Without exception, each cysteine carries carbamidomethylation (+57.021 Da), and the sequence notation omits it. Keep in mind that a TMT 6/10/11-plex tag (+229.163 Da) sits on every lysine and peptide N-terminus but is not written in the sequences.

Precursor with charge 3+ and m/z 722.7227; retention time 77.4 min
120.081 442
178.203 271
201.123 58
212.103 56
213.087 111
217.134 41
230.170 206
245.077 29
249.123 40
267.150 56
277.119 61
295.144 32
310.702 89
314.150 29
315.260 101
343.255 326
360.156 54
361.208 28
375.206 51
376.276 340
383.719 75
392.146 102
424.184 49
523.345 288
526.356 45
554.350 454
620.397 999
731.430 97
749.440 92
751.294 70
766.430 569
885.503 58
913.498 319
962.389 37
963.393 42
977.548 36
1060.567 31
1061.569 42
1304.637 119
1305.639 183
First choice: IPNPDFFEDLEPFK (0.99)
Calculated monoisotopic mass: 2165.1451 Da
Precursor mass error: +0.6 ppm
Matched intensity: 89%
Bond coverage: 11 of 13
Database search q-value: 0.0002
Protein's organism: Mus musculus
Precursor neutral mass: 2165.146 Da
Order not fixed by the main ion series: P2-N3, P4-D5
Fragment assignments:
620.40 y3
766.43 b5
554.35 b3
120.08 imm. F
376.28 y1
343.26 b1
913.50 b6
523.35 y2
230.17 cleaved tag
1305.64 b9 isotope
1304.64 b9
213.09 internal PD
392.15 internal FED
315.26 a1
731.43 y4-H2O
749.44 y4
310.70 y3(2+)
751.29 internal PDFFED
277.12 internal FE
885.50 a6
212.10 internal PN
267.15 internal FF-CO
360.16 internal PDF
424.18 internal FFE
526.36 a3
249.12 internal FE-CO
977.55 y6
295.14 internal FF
1060.57 b7
245.08 internal ED

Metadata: The sample originates from Mus musculus. Conditions of this sample: run type: fraction series; material: liver; genotype: Hlcs floxed; time: 24 h fasted; tmt mix: eGFP-injected control and iCre-injected Hlcs liver knockout; fraction: 7. Protein digestion was performed with trypsin. The mass spectrometer used was Orbitrap Fusion Lumos, with HCD as the fragmentation method.